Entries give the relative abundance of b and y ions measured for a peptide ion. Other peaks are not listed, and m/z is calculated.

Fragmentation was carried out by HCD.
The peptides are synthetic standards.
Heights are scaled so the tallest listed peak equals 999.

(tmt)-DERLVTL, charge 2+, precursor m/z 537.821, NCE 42
mz[132.102] = 222 [y1]
mz[233.150] = 513 [y2]
mz[332.218] = 28 [y3]
mz[345.197] = 916 [b1]
mz[372.216] = 388 [b4^2]
mz[421.750] = 277 [b5^2]
mz[472.274] = 208 [b6^2]
mz[474.240] = 319 [b2]
mz[601.403] = 139 [y5]
mz[630.341] = 42 [b3]
mz[730.446] = 999 [y6]

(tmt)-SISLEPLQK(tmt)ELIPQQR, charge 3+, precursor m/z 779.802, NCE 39
mz[175.119] = 420 [y1]
mz[303.178] = 70 [y2]
mz[317.202] = 490 [b1]
mz[430.286] = 280 [b2]
mz[431.236] = 30 [y3]
mz[517.318] = 360 [b3]
mz[528.289] = 999 [y4]
mz[620.882] = 100 [y8^2]
mz[630.402] = 270 [b4]
mz[641.373] = 150 [y5]
mz[684.912] = 90 [y9^2]
mz[727.953] = 130 [b9^2]
mz[741.454] = 50 [y10^2]
mz[754.457] = 190 [y6]
mz[759.445] = 729 [b5]
mz[789.980] = 529 [y11^2]
mz[792.474] = 420 [b10^2]
mz[849.016] = 380 [b11^2]
mz[854.501] = 70 [y12^2]
mz[856.498] = 40 [b6]
mz[883.500] = 120 [y7]
mz[905.558] = 210 [b12^2]
mz[911.043] = 40 [y13^2]
mz[954.559] = 110 [y14^2]
mz[969.582] = 60 [b7]
mz[1011.101] = 40 [y15^2]
mz[1018.114] = 20 [b14^2]
mz[1082.143] = 50 [b15^2]
mz[1097.640] = 40 [b8]
mz[1240.757] = 40 [y8]
mz[1368.816] = 20 [y9]
mz[1578.953] = 30 [y11]

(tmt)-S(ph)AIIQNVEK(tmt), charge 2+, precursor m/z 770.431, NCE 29
mz[376.276] = 999 [y1]
mz[397.169] = 689 [b1]
mz[468.206] = 140 [b2]
mz[505.318] = 559 [y2]
mz[581.290] = 629 [b3]
mz[604.387] = 310 [y3]
mz[694.374] = 420 [b4]
mz[718.430] = 589 [y4]
mz[822.432] = 140 [b5]
mz[846.488] = 549 [y5]
mz[936.475] = 60 [b6]
mz[959.572] = 539 [y6]
mz[1035.544] = 50 [b7]
mz[1072.656] = 150 [y7]
mz[1143.693] = 260 [y8]
mz[1164.586] = 50 [b8]

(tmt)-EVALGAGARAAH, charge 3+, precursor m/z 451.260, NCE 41
mz[156.077] = 430 [y1]
mz[227.114] = 70 [y2]
mz[291.659] = 30 [y6^2]
mz[298.151] = 50 [y3]
mz[327.178] = 50 [y7^2]
mz[355.688] = 50 [y8^2]
mz[359.213] = 519 [b1]
mz[454.252] = 20 [y4]
mz[458.281] = 839 [b2]
mz[525.289] = 40 [y5]
mz[527.814] = 180 [b9^2]
mz[529.318] = 999 [b3]
mz[563.333] = 50 [b10^2]
mz[582.311] = 220 [y6]
mz[598.851] = 20 [b11^2]
mz[642.402] = 80 [b4]
mz[653.348] = 90 [y7]
mz[699.424] = 120 [b5]
mz[710.369] = 320 [y8]
mz[770.461] = 10 [b6]
mz[823.453] = 30 [y9]
mz[827.482] = 10 [b7]
mz[894.490] = 20 [y10]

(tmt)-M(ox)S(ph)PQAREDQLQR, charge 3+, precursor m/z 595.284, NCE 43
mz[175.119] = 999 [y1]
mz[303.178] = 160 [y2]
mz[377.206] = 60 [b1]
mz[416.262] = 150 [y3]
mz[472.749] = 50 [y7^2]
mz[508.268] = 160 [y8^2]
mz[544.320] = 839 [y4]
mz[572.297] = 70 [y9^2]
mz[620.823] = 789 [y10^2]
mz[659.347] = 210 [y5]
mz[788.390] = 240 [y6]

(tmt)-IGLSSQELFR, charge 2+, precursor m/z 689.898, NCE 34
mz[175.119] = 999 [y1]
mz[322.187] = 140 [y2]
mz[343.254] = 979 [b1]
mz[400.276] = 340 [b2]
mz[435.271] = 549 [y3]
mz[513.360] = 350 [b3]
mz[564.314] = 50 [y4]
mz[600.392] = 260 [b4]
mz[687.424] = 160 [b5]
mz[692.373] = 40 [y5]
mz[779.405] = 90 [y6]
mz[815.482] = 190 [b6]
mz[866.437] = 220 [y7]
mz[944.525] = 639 [b7]
mz[979.521] = 100 [y8]
mz[1036.542] = 829 [y9]
mz[1057.609] = 310 [b8]
mz[1204.677] = 190 [b9]

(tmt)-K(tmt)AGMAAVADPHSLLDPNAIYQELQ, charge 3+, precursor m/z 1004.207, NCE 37
mz[147.076] = 240 [y1]
mz[260.160] = 140 [y2]
mz[389.203] = 10 [y3]
mz[423.767] = 30 [b4^2]
mz[459.286] = 60 [b5^2]
mz[494.804] = 120 [b6^2]
mz[517.262] = 20 [y4]
mz[544.339] = 100 [b7^2]
mz[579.857] = 50 [b8^2]
mz[587.428] = 60 [b1]
mz[637.371] = 999 [b9^2]
mz[658.465] = 20 [b2]
mz[685.897] = 30 [b10^2]
mz[754.426] = 100 [b11^2]
mz[797.942] = 90 [b12^2]
mz[846.527] = 30 [b4]
mz[854.484] = 60 [b13^2]
mz[911.026] = 50 [b14^2]
mz[917.564] = 30 [b5]
mz[968.540] = 240 [b15^2]
mz[988.601] = 40 [b6]
mz[1074.088] = 40 [b17^2]
mz[1087.670] = 50 [b7]
mz[1109.606] = 60 [b18^2]
mz[1158.707] = 30 [b8]
mz[1166.148] = 20 [b19^2]
mz[1273.734] = 360 [b9]

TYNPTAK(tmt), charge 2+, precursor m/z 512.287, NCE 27
mz[265.118] = 380 [b2]
mz[323.210] = 549 [y4^2]
mz[376.276] = 160 [y1]
mz[379.161] = 200 [b3]
mz[380.232] = 519 [y5^2]
mz[447.313] = 180 [y2]
mz[548.361] = 120 [y3]
mz[645.413] = 999 [y4]
mz[759.456] = 220 [y5]

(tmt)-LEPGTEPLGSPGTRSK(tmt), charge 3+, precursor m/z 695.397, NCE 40
mz[343.254] = 529 [b1]
mz[360.732] = 10 [y4^2]
mz[376.276] = 100 [y1]
mz[437.769] = 170 [y6^2]
mz[463.308] = 180 [y2]
mz[472.297] = 999 [b2]
mz[481.285] = 40 [y7^2]
mz[509.796] = 70 [y8^2]
mz[566.338] = 30 [y9^2]
mz[569.350] = 30 [b3]
mz[614.864] = 699 [y10^2]
mz[619.409] = 10 [y3]
mz[626.371] = 120 [b4]
mz[679.385] = 80 [y11^2]
mz[727.419] = 180 [b5]
mz[729.909] = 50 [y12^2]
mz[758.420] = 100 [y13^2]
mz[777.478] = 30 [y5]
mz[806.946] = 829 [y14^2]
mz[811.441] = 30 [b14^2]
mz[854.957] = 10 [b15^2]
mz[856.461] = 539 [b6]
mz[871.468] = 160 [y15^2]
mz[874.531] = 240 [y6]
mz[953.514] = 20 [b7]
mz[961.563] = 70 [y7]
mz[1018.584] = 220 [y8]
mz[1066.598] = 40 [b8]
mz[1123.620] = 40 [b9]
mz[1131.668] = 80 [y9]
mz[1228.721] = 460 [y10]
mz[1357.764] = 50 [y11]
mz[1458.811] = 100 [y12]
mz[1515.833] = 50 [y13]
mz[1612.886] = 70 [y14]

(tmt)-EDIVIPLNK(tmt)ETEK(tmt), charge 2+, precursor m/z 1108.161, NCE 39
mz[359.213] = 120 [b1]
mz[376.276] = 200 [y1]
mz[474.240] = 999 [b2]
mz[505.318] = 50 [y2]
mz[587.324] = 679 [b3]
mz[603.858] = 30 [y6^2]
mz[606.366] = 100 [y3]
mz[686.392] = 939 [b4]
mz[708.927] = 240 [y8^2]
mz[735.409] = 100 [y4]
mz[765.469] = 50 [y9^2]
mz[799.476] = 400 [b5]
mz[805.482] = 30 [b10^2]
mz[871.545] = 40 [y11^2]
mz[1092.667] = 60 [y5]
mz[1206.709] = 50 [y6]
mz[1319.793] = 30 [y7]
mz[1416.846] = 340 [y8]
mz[1529.930] = 40 [y9]

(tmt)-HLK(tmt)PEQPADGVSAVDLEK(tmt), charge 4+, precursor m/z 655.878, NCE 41
mz[309.705] = 10 [y3^2]
mz[355.227] = 30 [b5^3]
mz[367.229] = 170 [b1]
mz[376.276] = 599 [y1]
mz[397.913] = 140 [b6^3]
mz[419.289] = 500 [b3^2]
mz[430.264] = 30 [b7^3]
mz[453.943] = 10 [b8^3]
mz[467.816] = 10 [b4^2]
mz[480.313] = 110 [b2]
mz[492.285] = 60 [b9^3]
mz[505.318] = 679 [y2]
mz[511.293] = 30 [b10^3]
mz[532.337] = 320 [b5^2]
mz[596.366] = 999 [b6^2]
mz[618.402] = 340 [y3]
mz[644.893] = 60 [b7^2]
mz[680.411] = 180 [b8^2]
mz[733.429] = 470 [y4]
mz[737.925] = 500 [b9^2]
mz[766.435] = 569 [b10^2]
mz[815.969] = 110 [b11^2]
mz[832.498] = 80 [y5]
mz[837.571] = 130 [b3]
mz[859.486] = 60 [b12^2]
mz[895.004] = 30 [b13^2]
mz[903.535] = 20 [y6]
mz[990.567] = 30 [y7]
mz[1002.052] = 10 [b15^2]
mz[1063.666] = 30 [b5]
mz[1191.725] = 50 [b6]